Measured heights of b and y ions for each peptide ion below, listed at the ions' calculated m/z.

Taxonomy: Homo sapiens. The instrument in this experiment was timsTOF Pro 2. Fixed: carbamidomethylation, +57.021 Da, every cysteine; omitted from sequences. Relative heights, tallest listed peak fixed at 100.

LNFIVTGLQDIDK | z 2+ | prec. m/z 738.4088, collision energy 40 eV
| 1248.683 | 34.2 | y11
| 1101.615 | 34.6 | y10
| 1101.594 | 17.7 | b10
| 988.531 | 54.0 | y9
| 889.463 | 65.0 | y8
| 858.508 | 3.8 | b8
| 788.415 | 100.0 | y7
| 731.393 | 37.5 | y6
| 688.403 | 51.5 | b6
| 618.309 | 46.4 | y5
| 587.355 | 64.6 | b5
| 490.251 | 28.3 | y4
| 488.287 | 21.5 | b4
| 375.224 | 66.3 | y3
| 375.203 | 77.6 | b3
| 228.134 | 59.5 | b2

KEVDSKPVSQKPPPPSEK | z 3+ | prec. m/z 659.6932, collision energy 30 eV
| 1226.674 | 33.8 | b11
| 1098.579 | 39.4 | b10
| 915.983 | 23.6 | b17^2+
| 883.488 | 24.1 | b8
| 879.493 | 31.5 | y8
| 860.467 | 60.6 | y16^2+
| 810.933 | 100.0 | y15^2+
| 753.420 | 24.1 | y14^2+
| 751.398 | 37.0 | y7
| 710.893 | 50.0 | b13^2+
| 687.367 | 20.4 | b6
| 654.346 | 50.0 | y6
| 645.856 | 34.7 | y12^2+
| 613.841 | 50.4 | b11^2+
| 559.272 | 62.5 | b5
| 557.293 | 39.4 | y5
| 549.793 | 69.4 | b10^2+
| 376.203 | 55.6 | y7^2+
| 258.145 | 31.5 | b2

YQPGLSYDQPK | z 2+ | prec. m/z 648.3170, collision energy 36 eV
| 1004.505 | 54.5 | y9
| 907.452 | 67.9 | y8
| 850.430 | 49.1 | y7
| 737.346 | 46.7 | y6
| 559.287 | 81.2 | b5
| 244.166 | 100.0 | y2

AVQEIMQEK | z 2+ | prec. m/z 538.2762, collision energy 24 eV
| 905.440 | 79.3 | y7
| 777.381 | 50.4 | y6
| 672.339 | 100.0 | b6
| 648.339 | 50.9 | y5
| 535.254 | 64.2 | y4
| 428.214 | 80.6 | b4
| 404.214 | 36.6 | y3

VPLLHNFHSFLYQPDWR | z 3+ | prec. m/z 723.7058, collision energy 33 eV
| 1211.584 | 5.8 | y9
| 1124.552 | 72.7 | y8
| 1035.521 | 46.5 | y16^2+
| 977.484 | 70.4 | y7
| 930.452 | 43.6 | y14^2+
| 864.400 | 78.5 | y6
| 798.920 | 56.4 | b13^2+
| 734.890 | 65.1 | b12^2+
| 596.817 | 89.6 | b10^2+
| 573.278 | 84.3 | y4
| 479.767 | 100.0 | b8^2+
| 361.198 | 41.3 | y2
| 310.213 | 99.4 | b3

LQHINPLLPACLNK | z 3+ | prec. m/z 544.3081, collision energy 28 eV
| 816.473 | 63.1 | b7
| 815.444 | 75.5 | y7
| 703.389 | 36.5 | b6
| 702.360 | 54.3 | y6
| 606.336 | 50.6 | b5
| 605.308 | 58.1 | y5
| 534.270 | 29.1 | y4
| 492.293 | 34.9 | b4
| 464.768 | 27.4 | y8^2+
| 408.740 | 62.3 | b7^2+
| 379.209 | 42.3 | b3
| 352.198 | 74.3 | b6^2+
| 351.684 | 100.0 | y6^2+
| 303.672 | 55.2 | b5^2+

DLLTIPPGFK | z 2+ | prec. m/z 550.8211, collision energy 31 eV
| 872.524 | 42.6 | y8
| 759.440 | 30.4 | y7
| 658.392 | 53.4 | y6
| 556.334 | 42.6 | b5
| 545.308 | 100.0 | y5
| 448.255 | 93.9 | y4
| 342.202 | 53.4 | b3

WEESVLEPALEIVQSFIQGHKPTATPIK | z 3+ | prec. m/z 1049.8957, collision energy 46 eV
| 1652.912 | 38.6 | y15
| 1259.652 | 5.7 | b22^2+
| 1259.207 | 59.5 | y23^2+
| 1202.665 | 59.5 | y22^2+
| 1138.144 | 67.1 | y21^2+
| 997.557 | 100.0 | y18^2+
| 873.399 | 56.3 | b7
| 826.960 | 94.9 | y15^2+
| 744.356 | 61.4 | b6
| 631.272 | 48.7 | b5
| 532.204 | 94.9 | b4
| 357.250 | 60.1 | y3

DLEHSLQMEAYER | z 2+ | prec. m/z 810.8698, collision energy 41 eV
| 1317.578 | 22.8 | b11
| 1263.579 | 31.5 | y10
| 1126.520 | 82.1 | y9
| 1083.478 | 66.7 | b9
| 1039.488 | 64.2 | y8
| 954.435 | 92.6 | b8
| 926.404 | 35.8 | y7
| 823.394 | 51.9 | b7
| 798.345 | 59.3 | y6
| 695.336 | 68.5 | b6
| 667.305 | 34.6 | y5
| 582.252 | 53.1 | b5
| 538.262 | 53.1 | y4
| 495.220 | 100.0 | b4
| 467.225 | 45.7 | y3
| 358.161 | 56.2 | b3
| 304.162 | 24.1 | y2

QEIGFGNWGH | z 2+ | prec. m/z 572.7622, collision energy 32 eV
| 887.416 | 90.5 | y8
| 774.332 | 94.1 | y7
| 717.310 | 64.3 | y6
| 570.242 | 92.0 | y5
| 513.220 | 65.7 | y4
| 399.178 | 100.0 | y3
| 258.108 | 72.3 | b2

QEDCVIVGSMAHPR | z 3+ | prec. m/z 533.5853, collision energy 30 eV
| 967.514 | 4.9 | y9
| 854.430 | 95.7 | y8
| 755.362 | 74.6 | y7
| 698.340 | 40.6 | y6
| 632.234 | 49.2 | b5
| 480.268 | 29.7 | y4
| 427.719 | 100.0 | y8^2+

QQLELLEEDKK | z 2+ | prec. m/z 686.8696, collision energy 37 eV
| 1116.615 | 29.2 | y9
| 1003.531 | 100.0 | y8
| 874.488 | 40.6 | y7
| 854.462 | 48.6 | b7
| 761.404 | 45.8 | y6
| 648.320 | 63.7 | y5
| 612.335 | 44.3 | b5
| 519.277 | 53.8 | y4
| 390.235 | 64.2 | y3
| 370.208 | 38.7 | b3

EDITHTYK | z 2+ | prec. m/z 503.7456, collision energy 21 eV
| 877.441 | 81.1 | y7
| 860.378 | 78.7 | b7
| 762.414 | 53.0 | y6
| 697.315 | 78.0 | b6
| 649.330 | 30.5 | y5
| 596.267 | 99.4 | b5
| 548.283 | 95.1 | y4
| 459.209 | 65.2 | b4
| 411.224 | 100.0 | y3
| 310.176 | 93.3 | y2

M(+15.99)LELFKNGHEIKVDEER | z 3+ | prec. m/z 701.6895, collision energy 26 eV
| 949.481 | 36.6 | b8
| 921.971 | 82.3 | y15^2+
| 857.450 | 58.8 | y14^2+
| 800.908 | 70.1 | y13^2+
| 728.884 | 44.0 | b12^2+
| 727.373 | 100.0 | y12^2+
| 650.322 | 56.9 | b5
| 503.253 | 39.6 | b4
| 390.169 | 47.9 | b3
| 261.127 | 61.1 | b2